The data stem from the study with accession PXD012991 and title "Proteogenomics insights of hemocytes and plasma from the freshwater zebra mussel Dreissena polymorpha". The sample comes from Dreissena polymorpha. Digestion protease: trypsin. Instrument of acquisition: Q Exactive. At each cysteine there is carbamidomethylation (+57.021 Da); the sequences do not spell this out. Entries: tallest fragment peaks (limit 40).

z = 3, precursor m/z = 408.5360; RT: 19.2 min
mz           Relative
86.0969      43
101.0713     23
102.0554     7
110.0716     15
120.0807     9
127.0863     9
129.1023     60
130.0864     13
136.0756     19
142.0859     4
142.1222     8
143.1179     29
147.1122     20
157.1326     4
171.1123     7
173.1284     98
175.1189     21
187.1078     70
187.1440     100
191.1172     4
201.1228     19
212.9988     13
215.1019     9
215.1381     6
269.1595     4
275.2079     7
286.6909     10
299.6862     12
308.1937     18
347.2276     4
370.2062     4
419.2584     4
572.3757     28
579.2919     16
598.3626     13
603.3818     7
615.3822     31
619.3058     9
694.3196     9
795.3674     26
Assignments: 147.11 = y1 +K, 275.21 = y2 +K, 419.26 = y4 +GS, 579.29 = y5 +C, 694.32 = y6 +D, 795.37 = y7 +T, 215.14 = b2 +TI, 129.10 = y1-H2O, 130.09 = y1-NH3, 187.14 = a2, 86.10 = Imm-L/I
First choice: TIDVTDCGSKK
Reliability: very high, 99%
Not ruled out: n/a
Chemical formula: C49H86N14O20S
Calculated mass: 1222.5864 Da
Precursor error: -0.1 ppm
Source protein: Ferric-chelate reductase 1 (DPMN_083822, A0A9D3Y9H5)
Protein positions: 195-205
Organism: Dreissena polymorpha
Stretches of unproven order: T1-I2, D3-V4, G8-S9